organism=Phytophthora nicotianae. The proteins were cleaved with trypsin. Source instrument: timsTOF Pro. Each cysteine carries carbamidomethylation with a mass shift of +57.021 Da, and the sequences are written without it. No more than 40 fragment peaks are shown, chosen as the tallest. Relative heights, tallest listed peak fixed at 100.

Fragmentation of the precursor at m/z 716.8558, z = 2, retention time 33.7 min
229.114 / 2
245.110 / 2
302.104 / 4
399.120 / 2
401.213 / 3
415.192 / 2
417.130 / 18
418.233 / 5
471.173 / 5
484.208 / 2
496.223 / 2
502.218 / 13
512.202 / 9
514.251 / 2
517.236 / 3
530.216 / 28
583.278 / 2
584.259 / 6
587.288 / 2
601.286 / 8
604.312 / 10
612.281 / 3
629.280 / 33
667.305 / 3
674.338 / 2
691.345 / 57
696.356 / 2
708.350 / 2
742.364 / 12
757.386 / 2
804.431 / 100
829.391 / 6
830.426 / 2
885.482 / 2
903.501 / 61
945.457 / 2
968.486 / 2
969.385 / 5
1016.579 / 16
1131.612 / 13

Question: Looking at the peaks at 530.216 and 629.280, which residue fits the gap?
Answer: Spacing 99.064 -> valine (V), residue mass 99.068.

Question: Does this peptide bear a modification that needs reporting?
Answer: Yes. The peptide carries the following: deamidation on N10.

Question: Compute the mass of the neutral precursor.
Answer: By the relation M = (m/z − 1.00728) × 2, M is 1431.697 Da.

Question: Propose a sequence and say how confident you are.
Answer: DGEDLVISWN(deam)GVK (fairly confident)

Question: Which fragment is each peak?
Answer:
- 804.431: y7
- 903.501: y8
- 691.345: y6
- 629.280: b6
- 530.216: b5
- 417.130: b4
- 1016.579: y9
- 1131.612: y10
- 502.218: a5
- 742.364: b7
- 604.312: y5
- 512.202: b5-H2O
- 601.286: a6
- 829.391: b8
- 418.233: y4
- 302.104: b3
- 401.213: y4-NH3
- 885.482: y8-H2O
- 587.288: y5-NH3
- 399.120: b4-H2O
- 708.350: prec-NH3++

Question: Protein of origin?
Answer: Purple acid phosphatase (AM587_10017654, A0A0W8C7E9), residues 90 to 102; number of other genes with the same peptide: 2.

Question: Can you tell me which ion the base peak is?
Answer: m/z 804.431 corresponds to y7, i.e. the last 7 residues (ISWNGVK), charge 1+.